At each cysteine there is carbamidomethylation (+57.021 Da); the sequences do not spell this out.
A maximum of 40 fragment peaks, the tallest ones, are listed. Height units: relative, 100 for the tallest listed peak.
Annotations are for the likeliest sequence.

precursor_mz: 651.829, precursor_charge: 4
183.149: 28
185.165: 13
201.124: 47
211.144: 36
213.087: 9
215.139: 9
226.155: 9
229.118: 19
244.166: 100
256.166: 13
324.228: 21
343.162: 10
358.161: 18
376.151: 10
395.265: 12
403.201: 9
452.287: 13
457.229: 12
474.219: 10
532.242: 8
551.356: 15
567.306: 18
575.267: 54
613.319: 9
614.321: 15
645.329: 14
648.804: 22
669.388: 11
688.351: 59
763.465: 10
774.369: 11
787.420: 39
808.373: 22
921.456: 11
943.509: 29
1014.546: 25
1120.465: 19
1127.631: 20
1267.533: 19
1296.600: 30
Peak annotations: y2 +PK (244.17); y4 +DD (474.22); y5 +T (575.27); y6 +I (688.35); y7 +V (787.42); y9 +GV (943.51); y10 +A (1014.55); y11 +L (1127.63); y13^2 +PL (669.39); b3 +GVV (256.17); b4 +M[Oxidation] (403.20); b5 +E (532.24); b6 +L (645.33); b7 +E (774.37); b10 +DCA (1120.47); b11 +F (1267.53); y2-H2O (226.16); PL-CO internal (183.15); PL internal (211.14); DP internal (213.09); IT internal (215.14); PLL internal (324.23); LED internal (358.16); VM[Oxidation]E internal (376.15); PLLA internal (395.27); PLLAG internal (452.29); PLLAGV internal (551.36)
Candidates, best first:
#1 GVVM[Oxidation]ELEDCAFPLLAGVVITDDPK 99%
Modified residues: oxidation on M4
Elemental formula: C115H186N26O38S2
Calculated mass: 2603.2863 Da
Intensity explained: 72%
Cleavages seen: 15 of 23
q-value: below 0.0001
From protein: Malate dehydrogenase (mdh, Q0K8F5)
Organism: Cupriavidus necator
Precursor neutral mass: 2603.287 Da

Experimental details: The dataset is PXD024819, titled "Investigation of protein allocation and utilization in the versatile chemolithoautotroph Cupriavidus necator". The analysed material came from Cupriavidus necator H16. Bead-beating lysis in urea/TEAB, DTT reduction, chloroacetamide alkylation, Lys-C and trypsin digestion, SPE cleanup; nanoLC C18 (50 cm) 90 min gradient on Q Exactive HF, data-dependent top-8 acquisition, label-free. Recorded for this sample: strain: H16 (DSM 428); genome: GCA_000009285.2; material: whole cells; setting: chemostat steady state; medium: minimal medium, ammonium limitation (fructose carbon source); dilution rate: 0.20 per hour. Protease used: trypsin. Spectra were recorded on Q Exactive HF using HCD fragmentation.